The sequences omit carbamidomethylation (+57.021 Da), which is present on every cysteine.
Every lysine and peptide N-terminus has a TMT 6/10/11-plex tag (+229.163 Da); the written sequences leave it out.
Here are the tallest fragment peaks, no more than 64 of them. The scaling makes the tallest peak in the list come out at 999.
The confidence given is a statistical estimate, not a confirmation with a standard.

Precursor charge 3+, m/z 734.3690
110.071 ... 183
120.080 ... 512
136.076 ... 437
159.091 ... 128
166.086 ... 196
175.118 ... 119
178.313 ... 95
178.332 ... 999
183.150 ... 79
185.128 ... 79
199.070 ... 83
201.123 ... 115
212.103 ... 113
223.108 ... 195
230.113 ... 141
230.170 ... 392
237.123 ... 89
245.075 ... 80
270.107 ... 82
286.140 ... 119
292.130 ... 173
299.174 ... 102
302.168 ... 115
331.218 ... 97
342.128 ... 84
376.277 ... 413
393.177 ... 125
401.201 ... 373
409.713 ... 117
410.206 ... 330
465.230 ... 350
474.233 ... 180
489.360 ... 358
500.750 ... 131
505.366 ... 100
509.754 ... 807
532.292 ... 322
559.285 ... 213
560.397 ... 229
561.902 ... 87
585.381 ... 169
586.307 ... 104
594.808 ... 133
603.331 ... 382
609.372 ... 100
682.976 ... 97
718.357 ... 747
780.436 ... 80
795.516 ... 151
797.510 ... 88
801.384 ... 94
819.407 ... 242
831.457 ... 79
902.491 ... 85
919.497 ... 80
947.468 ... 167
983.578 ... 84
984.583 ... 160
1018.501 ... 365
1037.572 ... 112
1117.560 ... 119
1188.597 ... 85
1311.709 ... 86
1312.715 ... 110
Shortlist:
#1 SGSAADTQAVADAVTYQLGF (0.99)
Elemental formula: C93[13C]4H150N23[15N]O34; Explained intensity: 37%; Bonds covered: 10 of 19; Neutral mass: 2200.085 Da; Specificity: one end was not made by the enzyme
Explained peaks:
imm F: 120.08
imm Y: 136.08
y1: 166.09
int SAA-H2O: 212.10
y2: 223.11
int SAA: 230.11
whole tag: 230.17
int VAD: 286.14
int TYQ: 393.18
b4: 532.29
b5: 603.33
b6: 718.36
b7-H2O: 801.38
b7: 819.41
b8: 947.47
b9: 1018.50
b10: 1117.56
b11: 1188.60

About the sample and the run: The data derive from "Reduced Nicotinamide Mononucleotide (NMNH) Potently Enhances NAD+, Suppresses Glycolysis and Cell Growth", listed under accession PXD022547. The sample was taken from Homo sapiens. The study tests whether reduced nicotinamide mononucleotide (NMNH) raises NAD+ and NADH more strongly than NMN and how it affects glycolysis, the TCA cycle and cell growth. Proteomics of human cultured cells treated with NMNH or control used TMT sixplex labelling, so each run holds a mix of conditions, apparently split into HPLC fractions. Conditions of this sample: material: cultured cells. Cleavage enzyme: trypsin. Peptides were fragmented with HCD and the spectra were recorded on Orbitrap Fusion Lumos.